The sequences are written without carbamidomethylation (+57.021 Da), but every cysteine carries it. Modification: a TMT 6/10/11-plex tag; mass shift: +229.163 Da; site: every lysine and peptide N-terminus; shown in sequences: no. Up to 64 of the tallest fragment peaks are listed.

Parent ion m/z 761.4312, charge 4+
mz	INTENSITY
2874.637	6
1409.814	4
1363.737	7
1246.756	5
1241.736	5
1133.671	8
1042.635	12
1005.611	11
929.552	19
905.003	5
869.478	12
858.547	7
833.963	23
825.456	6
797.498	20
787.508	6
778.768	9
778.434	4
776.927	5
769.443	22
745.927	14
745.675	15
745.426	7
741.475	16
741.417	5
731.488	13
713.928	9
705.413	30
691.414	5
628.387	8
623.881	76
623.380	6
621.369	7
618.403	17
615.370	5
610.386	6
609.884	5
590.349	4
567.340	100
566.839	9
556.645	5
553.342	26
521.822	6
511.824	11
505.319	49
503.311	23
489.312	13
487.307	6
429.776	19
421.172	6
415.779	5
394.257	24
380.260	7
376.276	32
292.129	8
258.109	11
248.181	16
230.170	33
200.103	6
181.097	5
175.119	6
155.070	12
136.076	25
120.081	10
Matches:
  KAEAFQLYQEAAQLDM(ox)LLEK | 90%
Mods: oxidation on M16
Mass error: +7.9 ppm
Share of listed intensity explained: 73%
Backbone bonds with an ion: 14 of 19
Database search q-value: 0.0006
Protein match: Flotillin-1 (FLOT1, O75955)
Observed mass: 3041.696 Da
Matched peaks: 376.276 y1 | 505.319 y2 | 618.403 y3 | 731.488 y4 | 787.508 b3 | 394.257 b3++ | 858.547 b4 | 429.776 b4++ | 1005.611 b5 | 503.311 b5++ | 1133.671 b6 | 567.340 b6++ | 1246.756 b7 | 623.881 b7++ | 1409.814 b8 | 705.413 b8++ | 769.443 b9++ | 833.963 b10++ | 869.478 b11++ | 905.003 b12++ | 487.307 y2-H2O | 929.552 y6-CH4SO | 1042.635 y7-CH4SO | 1241.736 y9-CH4SO | 615.370 b7-NH3++ | 825.456 b10-NH3++ | 745.426 parent-CH4SO++++ | 200.103 internal-AQ | 258.109 internal-QE | 292.129 internal-YQ | 421.172 internal-YQE | 120.081 immonium F | 136.076 immonium Y | 230.170 whole tag | 745.675 parent-CH4SO++++ isotope | 745.927 parent-CH4SO++++ 2nd isotope

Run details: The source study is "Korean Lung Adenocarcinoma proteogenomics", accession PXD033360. The sample originates from Homo sapiens. Sample details: material: lung tissue; clinical group: never-smoker lung adenocarcinoma without EGFR or ALK alteration; extract: tryptic peptides, high-pH reversed-phase fraction, global proteome; fraction: 10. Proteins were subjected to digestion with trypsin. Which instrument and fragmentation? Q Exactive and HCD.